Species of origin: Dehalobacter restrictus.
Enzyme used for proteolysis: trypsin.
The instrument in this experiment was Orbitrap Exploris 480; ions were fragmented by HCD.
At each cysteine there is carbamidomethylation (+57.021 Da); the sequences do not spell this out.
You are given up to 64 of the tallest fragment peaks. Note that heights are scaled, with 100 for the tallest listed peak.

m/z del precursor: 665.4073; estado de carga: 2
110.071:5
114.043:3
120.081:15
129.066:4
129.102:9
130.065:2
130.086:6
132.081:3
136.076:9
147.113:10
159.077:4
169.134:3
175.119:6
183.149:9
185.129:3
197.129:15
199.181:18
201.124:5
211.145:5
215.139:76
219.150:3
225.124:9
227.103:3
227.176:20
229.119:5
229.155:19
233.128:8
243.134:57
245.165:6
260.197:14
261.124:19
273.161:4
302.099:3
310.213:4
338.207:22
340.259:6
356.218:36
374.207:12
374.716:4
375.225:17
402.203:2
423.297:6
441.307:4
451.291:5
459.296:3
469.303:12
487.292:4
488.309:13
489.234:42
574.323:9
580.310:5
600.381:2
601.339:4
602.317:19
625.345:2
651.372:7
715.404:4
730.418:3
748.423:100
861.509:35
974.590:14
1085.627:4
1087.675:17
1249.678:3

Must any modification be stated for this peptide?
None.

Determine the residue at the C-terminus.
Lysine (K).

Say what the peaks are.
mz,ion
147.113,y1 +K
260.197,y2 +L
375.225,y3 +D
488.309,y4 +I
651.372,y5 +Y
748.423,y6 +P
374.716,y6^2
861.509,y7 +L
974.590,y8 +L
1087.675,y9 +L
243.134,b2 +EI
356.218,b3 +L
469.303,b4 +L
129.102,y1-H2O
130.086,y1-NH3
730.418,y6-H2O
225.124,b2-H2O
338.207,b3-H2O
451.291,b4-H2O
215.139,a2
441.307,a4
183.149,int LP-CO
199.181,int IL-CO
201.124,int ID-CO
211.145,int LP
227.176,int IL
229.119,int ID
233.128,int PY-CO
261.124,int PY
340.259,int ILL
374.207,int LPY
487.292,int LLPY
489.234,int PYID
602.317,int PYIDL
136.076,Imm-Y

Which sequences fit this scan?
1) EILLLPYIDLK: 99%

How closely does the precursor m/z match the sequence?
The calculated value is m/z 665.4050, and the resulting error is +3.4 ppm.

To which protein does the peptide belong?
Isocitrate dehydrogenase [NADP] (GQ588_09790, A0A857DJC6), residues 28 to 38.

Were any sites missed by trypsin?
No site was missed.